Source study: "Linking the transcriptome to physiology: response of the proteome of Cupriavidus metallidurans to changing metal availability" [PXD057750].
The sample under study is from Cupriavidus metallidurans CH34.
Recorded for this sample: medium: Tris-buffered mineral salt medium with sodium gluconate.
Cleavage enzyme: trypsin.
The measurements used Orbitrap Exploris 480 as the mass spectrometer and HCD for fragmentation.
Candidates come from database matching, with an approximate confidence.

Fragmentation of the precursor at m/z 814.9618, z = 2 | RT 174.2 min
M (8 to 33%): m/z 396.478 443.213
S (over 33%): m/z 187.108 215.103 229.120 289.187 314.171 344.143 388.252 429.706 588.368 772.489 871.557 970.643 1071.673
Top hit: VDVEDTVVLATVVAAK - firm, 99%
Chemical formula: C72H125N17O25
Precursor error: +3.6 ppm
Matched intensity: 91%
Bond coverage: 10 of 15
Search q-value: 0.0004
Source protein: Polyribonucleotide nucleotidyltransferase (pnp, Q1LPW7)
Position in protein: 35-50
Species: Cupriavidus metallidurans
Measured neutral mass: 1627.909 Da
Specificity: one end was not made by the enzyme
Stretches of unproven order: V1-D2, L9-A10, T11-V12, A14-K16
Peak assignments: 289.187: y(3)+ | 388.252: y(4)+ | 588.368: y(6)+ | 772.489: y(8)+ | 871.557: y(9)+ | 970.643: y(10)+ | 1071.673: y(11)+ | 215.103: b(2)+ | 314.171: b(3)+ | 443.213: b(4)+ | 187.108: a(2)+ | 229.120: internal VE | 344.143: internal DVE